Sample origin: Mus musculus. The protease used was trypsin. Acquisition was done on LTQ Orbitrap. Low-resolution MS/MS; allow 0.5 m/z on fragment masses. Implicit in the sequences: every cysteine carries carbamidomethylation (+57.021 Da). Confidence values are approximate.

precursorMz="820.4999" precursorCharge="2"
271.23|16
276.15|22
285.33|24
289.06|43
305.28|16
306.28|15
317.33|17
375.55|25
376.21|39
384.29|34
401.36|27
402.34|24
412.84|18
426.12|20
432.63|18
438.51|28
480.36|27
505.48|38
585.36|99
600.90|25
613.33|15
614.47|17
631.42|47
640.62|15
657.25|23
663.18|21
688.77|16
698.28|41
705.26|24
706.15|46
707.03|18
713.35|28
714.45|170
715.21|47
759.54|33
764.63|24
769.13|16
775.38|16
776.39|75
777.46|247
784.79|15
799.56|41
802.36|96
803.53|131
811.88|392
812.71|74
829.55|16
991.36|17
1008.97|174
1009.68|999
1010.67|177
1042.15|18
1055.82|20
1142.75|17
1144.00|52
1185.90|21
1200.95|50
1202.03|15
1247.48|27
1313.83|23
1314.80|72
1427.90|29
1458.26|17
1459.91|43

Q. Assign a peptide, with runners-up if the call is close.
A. LVINGK[Label:13C(6)]PITIFQER[Label:13C(6)]
Reliability: 99%

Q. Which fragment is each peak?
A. y3 +QER[Label:13C(6)] 438.51, y4 +F 585.36, y5 +I 698.28, y6 +T 799.56, y8 +PI 1009.68, y8^2+ 505.48, y10 +GK[Label:13C(6)] 1200.95, y10^2+ 600.90, y11 +N 1314.80, y12 +I 1427.90, y12^2+ 714.45, b6 631.42, b13 1459.91, b5-NH3 480.36, b11-NH3 1185.90, b12-NH3 1313.83, prec-H2O^2+ 811.88, y8 isotope 1010.67, y10 isotope 1202.03